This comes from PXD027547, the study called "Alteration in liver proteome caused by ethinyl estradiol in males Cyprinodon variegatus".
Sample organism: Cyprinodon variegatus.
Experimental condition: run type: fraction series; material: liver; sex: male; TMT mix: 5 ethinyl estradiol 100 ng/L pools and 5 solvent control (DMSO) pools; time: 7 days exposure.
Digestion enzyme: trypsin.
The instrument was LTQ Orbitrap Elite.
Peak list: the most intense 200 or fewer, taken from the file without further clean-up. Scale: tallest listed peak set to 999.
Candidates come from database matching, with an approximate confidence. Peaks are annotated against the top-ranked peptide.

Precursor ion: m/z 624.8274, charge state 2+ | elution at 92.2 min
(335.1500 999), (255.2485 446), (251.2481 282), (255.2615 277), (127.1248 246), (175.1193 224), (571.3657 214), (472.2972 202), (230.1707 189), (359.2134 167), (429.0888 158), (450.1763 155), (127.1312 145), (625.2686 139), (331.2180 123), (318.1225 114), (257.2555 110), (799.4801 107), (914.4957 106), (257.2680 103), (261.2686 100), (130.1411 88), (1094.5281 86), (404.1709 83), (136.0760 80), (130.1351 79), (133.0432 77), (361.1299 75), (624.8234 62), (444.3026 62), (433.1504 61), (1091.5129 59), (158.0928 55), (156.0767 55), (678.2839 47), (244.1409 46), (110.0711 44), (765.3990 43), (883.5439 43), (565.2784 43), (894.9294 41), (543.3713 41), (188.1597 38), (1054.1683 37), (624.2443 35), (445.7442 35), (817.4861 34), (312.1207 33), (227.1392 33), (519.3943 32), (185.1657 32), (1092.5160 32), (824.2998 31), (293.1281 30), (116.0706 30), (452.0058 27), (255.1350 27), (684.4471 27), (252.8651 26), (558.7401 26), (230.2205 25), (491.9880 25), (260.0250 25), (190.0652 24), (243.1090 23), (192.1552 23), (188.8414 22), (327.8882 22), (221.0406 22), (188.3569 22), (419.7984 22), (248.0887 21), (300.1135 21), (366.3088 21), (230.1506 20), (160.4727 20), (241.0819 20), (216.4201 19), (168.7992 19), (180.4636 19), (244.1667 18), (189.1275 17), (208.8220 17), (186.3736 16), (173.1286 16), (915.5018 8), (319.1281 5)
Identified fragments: 175.1193 [y1] | 335.1500 [y2] | 450.1763 [y3] | 678.2839 [y5] | 359.2134 [b1] | 472.2972 [b2] | 571.3657 [b3] | 684.4471 [b4] | 799.4801 [b5] | 914.4957 [b6] | 158.0928 [y1-NH3] | 318.1225 [y2-NH3] | 433.1504 [y3-NH3] | 331.2180 [a1] | 444.3026 [a2] | 543.3713 [a3] | 624.8234 [p^2] | 133.0432 [C(cam) immonium] | 230.1707 [whole tag] | 127.1248 [tag reporter] | 127.1312 [tag reporter] | 130.1351 [tag reporter] | 130.1411 [tag reporter] | 319.1281 [y2-NH3 M+1] | 915.5018 [b6 M+1]
Match: [TMT6plex]-ELVLDN[Deamidated]C[Carbamidomethyl]R
ID confidence: almost certain, 99%
Competing matches: none close
Chemical formula: C49[13C]4H90N13[15N]O18S
Theoretical neutral mass: 1247.6383 Da
Explained intensity: 52%
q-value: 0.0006
Precursor neutral mass: 1247.640 Da